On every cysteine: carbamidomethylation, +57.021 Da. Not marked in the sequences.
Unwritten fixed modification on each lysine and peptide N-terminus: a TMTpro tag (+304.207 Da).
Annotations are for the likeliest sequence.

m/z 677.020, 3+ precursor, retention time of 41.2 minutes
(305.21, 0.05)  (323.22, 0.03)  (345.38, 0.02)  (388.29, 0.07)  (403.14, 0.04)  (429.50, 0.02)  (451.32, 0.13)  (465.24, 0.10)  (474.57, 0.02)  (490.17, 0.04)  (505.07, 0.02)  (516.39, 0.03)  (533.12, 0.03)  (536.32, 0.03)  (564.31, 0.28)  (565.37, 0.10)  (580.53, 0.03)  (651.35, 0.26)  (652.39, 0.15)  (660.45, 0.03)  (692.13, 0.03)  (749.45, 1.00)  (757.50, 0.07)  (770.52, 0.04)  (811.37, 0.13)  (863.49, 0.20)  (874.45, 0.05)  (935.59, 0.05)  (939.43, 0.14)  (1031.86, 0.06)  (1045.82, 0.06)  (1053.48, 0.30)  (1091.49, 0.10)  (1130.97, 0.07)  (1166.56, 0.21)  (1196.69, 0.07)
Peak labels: y1 +K (451.32) | y2 +N (565.37) | y3 +S (652.39) | y4 +P (749.45) | y5 +N (863.49) | b1 +C (465.24) | b2 +V (564.31) | b3 +S (651.35) | b4 +C (811.37) | b5 +Q (939.43) | b6 +N (1053.48) | b7 +L (1166.56) | a2 (536.32) | internal CQN (403.14) | internal SCQN (490.17) | cleaved tag (305.21)
Peptide: CVSCQNLNPSNK
Reliability: almost certain, 99%
Also possible: n/a
Modified residues: only the fixed ones; Backbone bonds with an ion: 11 of 11; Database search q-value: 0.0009; From protein: E3 SUMO-protein ligase RanBP2 (RANBP2, P49792); Position in protein: 1372-1383; Observed mass: 2028.038 Da; Residues the ladder does not order: none

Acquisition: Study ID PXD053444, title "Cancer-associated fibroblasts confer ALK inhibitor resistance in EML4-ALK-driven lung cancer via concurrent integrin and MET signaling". Species: Homo sapiens. The sample: run type: fraction series; extract: whole proteome (no phospho-enrichment); tmt channels: vehicle (DMSO) or ALK inhibitor (AL1), monoculture or coculture with fibroblasts, 4 replicates each; fraction: 16. Protease for the digest: trypsin. Data acquired on Q Exactive.